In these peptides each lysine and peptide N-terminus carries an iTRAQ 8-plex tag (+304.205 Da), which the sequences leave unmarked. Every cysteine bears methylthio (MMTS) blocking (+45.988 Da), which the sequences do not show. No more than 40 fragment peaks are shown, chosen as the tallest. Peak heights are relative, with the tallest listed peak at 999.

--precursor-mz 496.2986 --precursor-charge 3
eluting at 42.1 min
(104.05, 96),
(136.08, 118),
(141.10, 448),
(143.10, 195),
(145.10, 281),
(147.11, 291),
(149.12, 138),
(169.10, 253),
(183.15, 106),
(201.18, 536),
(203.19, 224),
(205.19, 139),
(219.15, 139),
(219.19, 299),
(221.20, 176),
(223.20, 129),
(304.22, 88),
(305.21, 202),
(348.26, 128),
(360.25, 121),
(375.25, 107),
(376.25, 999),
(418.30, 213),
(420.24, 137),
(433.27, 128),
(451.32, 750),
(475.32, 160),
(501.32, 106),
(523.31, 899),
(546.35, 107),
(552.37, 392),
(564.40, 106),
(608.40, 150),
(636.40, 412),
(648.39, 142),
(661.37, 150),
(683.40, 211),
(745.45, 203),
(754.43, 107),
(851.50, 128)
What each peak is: y1 451.32, y2 552.37, y3 683.40, y5 851.50, b1 376.25, b2 523.31, b3 636.40, a3 608.40, int(PA-CO) 141.10, int(PA) 169.10, imm. M 104.05, whole tag 305.21
Peptide: AFLPAMTK (prob. 99%)
Monoisotopic mass: 1485.8839 Da | Matched intensity: 51% | Bond coverage: 6 of 7 | Protein match: Estradiol 17-beta-dehydrogenase 11 (HSD17B11, Q8NBQ5) | Taxon: Homo sapiens | Order not shown by the fragments: P4-A5

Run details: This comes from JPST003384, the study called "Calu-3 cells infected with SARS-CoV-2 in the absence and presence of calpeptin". The sample comes from Homo sapiens. Protein cleavage by trypsin. Acquired on TripleTOF 5600.